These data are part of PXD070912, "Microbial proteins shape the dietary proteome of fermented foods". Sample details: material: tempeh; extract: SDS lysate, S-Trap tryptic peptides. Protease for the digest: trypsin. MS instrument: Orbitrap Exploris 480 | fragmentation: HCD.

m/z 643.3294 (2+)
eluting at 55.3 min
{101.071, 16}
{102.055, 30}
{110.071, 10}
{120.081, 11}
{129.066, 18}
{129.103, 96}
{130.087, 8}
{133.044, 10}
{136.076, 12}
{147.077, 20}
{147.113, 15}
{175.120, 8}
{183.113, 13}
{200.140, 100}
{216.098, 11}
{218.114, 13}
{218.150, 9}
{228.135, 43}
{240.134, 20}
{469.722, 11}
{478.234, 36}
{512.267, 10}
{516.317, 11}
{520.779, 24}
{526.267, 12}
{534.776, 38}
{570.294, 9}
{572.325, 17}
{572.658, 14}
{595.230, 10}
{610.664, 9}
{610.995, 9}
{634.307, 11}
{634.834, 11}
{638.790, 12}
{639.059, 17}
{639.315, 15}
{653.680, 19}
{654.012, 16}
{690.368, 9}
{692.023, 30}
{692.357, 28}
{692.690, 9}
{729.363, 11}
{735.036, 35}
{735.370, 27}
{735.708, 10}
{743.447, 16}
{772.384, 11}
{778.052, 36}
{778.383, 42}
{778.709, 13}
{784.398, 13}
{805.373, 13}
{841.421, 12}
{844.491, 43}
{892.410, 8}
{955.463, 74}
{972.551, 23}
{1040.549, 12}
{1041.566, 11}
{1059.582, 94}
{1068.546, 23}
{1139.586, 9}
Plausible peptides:
1) TNDRPSIGNLAGA: very high, 99%
PTMs: none
Chemical formula: C52H88N18O20
Error: +1.6 ppm
Cleavages seen: 6 of 12
Measured neutral mass: 1284.644 Da
Residues whose order the peaks leave open: T1-N2, D3-I7, G12-A13
Peak annotations:
{101.071, 16} "?"
{102.055, 30} "?"
{110.071, 10} "?"
{120.081, 11} "?"
{129.066, 18} "y2-H2O+"
{129.103, 96} "?"
{130.087, 8} "?"
{133.044, 10} "?"
{136.076, 12} "?"
{147.077, 20} "y2+"
{147.113, 15} "?"
{175.120, 8} "?"
{183.113, 13} "?"
{200.140, 100} "?"
{216.098, 11} "b2+"
{218.114, 13} "y3+"
{218.150, 9} "?"
{228.135, 43} "?"
{240.134, 20} "?"
{469.722, 11} "b9-NH3++"
{478.234, 36} "b9++"
{512.267, 10} "?"
{516.317, 11} "?"
{520.779, 24} "?"
{526.267, 12} "b10-NH3++"
{534.776, 38} "b10++"
{570.294, 9} "b11++"
{572.325, 17} "?"
{572.658, 14} "?"
{595.230, 10} "?"
{610.664, 9} "?"
{610.995, 9} "?"
{634.307, 11} "?"
{634.834, 11} "?"
{638.790, 12} "?"
{639.059, 17} "?"
{639.315, 15} "?"
{653.680, 19} "?"
{654.012, 16} "?"
{690.368, 9} "?"
{692.023, 30} "?"
{692.357, 28} "?"
{692.690, 9} "?"
{729.363, 11} "?"
{735.036, 35} "?"
{735.370, 27} "?"
{735.708, 10} "?"
{743.447, 16} "?"
{772.384, 11} "?"
{778.052, 36} "?"
{778.383, 42} "?"
{778.709, 13} "?"
{784.398, 13} "b7+"
{805.373, 13} "?"
{841.421, 12} "b8+"
{844.491, 43} "?"
{892.410, 8} "?"
{955.463, 74} "b9+"
{972.551, 23} "?"
{1040.549, 12} "a10+"
{1041.566, 11} "?"
{1059.582, 94} "?"
{1068.546, 23} "b10+"
{1139.586, 9} "b11+"